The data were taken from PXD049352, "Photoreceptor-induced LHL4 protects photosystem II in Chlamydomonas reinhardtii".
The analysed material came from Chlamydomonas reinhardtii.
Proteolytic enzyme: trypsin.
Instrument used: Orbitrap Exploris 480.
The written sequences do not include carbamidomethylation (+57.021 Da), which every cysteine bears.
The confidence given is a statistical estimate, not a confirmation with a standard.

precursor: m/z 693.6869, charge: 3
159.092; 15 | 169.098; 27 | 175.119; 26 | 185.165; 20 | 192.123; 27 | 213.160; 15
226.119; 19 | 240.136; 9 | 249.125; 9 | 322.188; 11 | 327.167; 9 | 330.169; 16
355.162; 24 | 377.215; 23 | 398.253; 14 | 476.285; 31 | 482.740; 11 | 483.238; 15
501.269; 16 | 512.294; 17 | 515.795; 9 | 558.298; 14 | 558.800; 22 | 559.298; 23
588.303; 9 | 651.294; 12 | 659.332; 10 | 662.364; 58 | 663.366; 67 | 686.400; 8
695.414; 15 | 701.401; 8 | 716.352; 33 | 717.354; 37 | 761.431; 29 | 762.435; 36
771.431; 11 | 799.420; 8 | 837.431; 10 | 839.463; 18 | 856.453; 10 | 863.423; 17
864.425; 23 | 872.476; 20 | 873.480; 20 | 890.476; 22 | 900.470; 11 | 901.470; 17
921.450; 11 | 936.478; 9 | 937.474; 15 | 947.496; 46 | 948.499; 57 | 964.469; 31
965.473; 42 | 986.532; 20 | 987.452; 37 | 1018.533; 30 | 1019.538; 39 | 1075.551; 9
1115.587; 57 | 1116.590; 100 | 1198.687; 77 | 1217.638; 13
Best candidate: RLQNM(ox)GFTPAGEVWVTTR
Probability correct: 0.99
Alternative assignments: none
Mods: oxidation on M5 | Formula: C91H143N27O27S | Calculated mass: 2078.0367 Da | Precursor mass error: +1.0 ppm | Bonds covered: 14 of 17 | Measured neutral mass: 2078.039 Da
Explained peaks:
159.092 imm W
175.119 y1+
226.119 internal-PAG
327.167 internal-TPAG
330.169 b5++
355.162 internal-PAGE
377.215 y3+
398.253 b3+
476.285 y4+
482.740 b8++
512.294 b4+
558.298 y10++
659.332 b5+
662.364 y5+
716.352 b6+
761.431 y6+
799.420 b7-CH4SO+
863.423 b7+
890.476 y7+
900.470 b8-CH4SO+
936.478 a8+
947.496 y8+
964.469 b8+
1018.533 y9+
1115.587 y10+